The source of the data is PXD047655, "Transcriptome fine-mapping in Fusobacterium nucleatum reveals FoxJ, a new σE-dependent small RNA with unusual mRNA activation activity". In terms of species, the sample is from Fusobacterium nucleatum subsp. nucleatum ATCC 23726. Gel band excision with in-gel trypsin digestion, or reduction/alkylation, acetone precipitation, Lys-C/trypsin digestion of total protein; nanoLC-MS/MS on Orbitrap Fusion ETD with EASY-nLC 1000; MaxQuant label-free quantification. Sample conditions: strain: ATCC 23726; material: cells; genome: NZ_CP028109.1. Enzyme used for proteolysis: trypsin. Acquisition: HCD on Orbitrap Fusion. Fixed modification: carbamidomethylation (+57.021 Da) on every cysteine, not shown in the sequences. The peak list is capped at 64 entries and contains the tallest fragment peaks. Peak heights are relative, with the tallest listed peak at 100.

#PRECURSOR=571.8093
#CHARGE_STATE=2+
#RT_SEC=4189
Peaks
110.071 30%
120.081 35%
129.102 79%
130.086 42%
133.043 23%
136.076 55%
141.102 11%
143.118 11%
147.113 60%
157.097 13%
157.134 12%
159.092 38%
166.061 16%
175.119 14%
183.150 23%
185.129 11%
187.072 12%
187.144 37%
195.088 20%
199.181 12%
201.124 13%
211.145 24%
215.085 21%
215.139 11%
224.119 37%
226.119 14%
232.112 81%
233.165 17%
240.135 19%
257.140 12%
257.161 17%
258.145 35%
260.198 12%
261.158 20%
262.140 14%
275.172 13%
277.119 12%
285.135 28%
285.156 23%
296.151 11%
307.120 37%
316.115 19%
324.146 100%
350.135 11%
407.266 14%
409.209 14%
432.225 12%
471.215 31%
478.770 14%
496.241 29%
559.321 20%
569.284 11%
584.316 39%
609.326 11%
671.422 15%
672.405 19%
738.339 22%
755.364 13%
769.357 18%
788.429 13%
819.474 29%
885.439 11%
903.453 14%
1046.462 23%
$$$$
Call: WHFIGNLQK
Assignment confidence: 99%
Modified residues: none
Elemental formula: C55H79N15O12
Precursor mass error: +0.7 ppm
Intensity explained: 42%
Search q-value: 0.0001
From protein: Pyridoxal phosphate homeostasis protein (HMPREF0397_0206, D5RAH1)
Position in protein: 73-81
Organism: Fusobacterium nucleatum
Stretches of unproven order: G5-N6
Peak identities: y1 at 147.11 | y2 at 275.17 | y5 at 559.32 | y6 at 672.41 | y7 at 819.47 | y8(2+) at 478.77 | b2 at 324.15 | b3 at 471.22 | b6 at 755.36 | y1-18 at 129.10 | y1-17 at 130.09 | y2-18 at 257.16 | y2-17 at 258.15 | b6-17 at 738.34 | a2 at 296.15 | IGN internal at 285.16 | FIGN internal at 432.23 | imm(H) at 110.07 | imm(F) at 120.08 | imm(W) at 159.09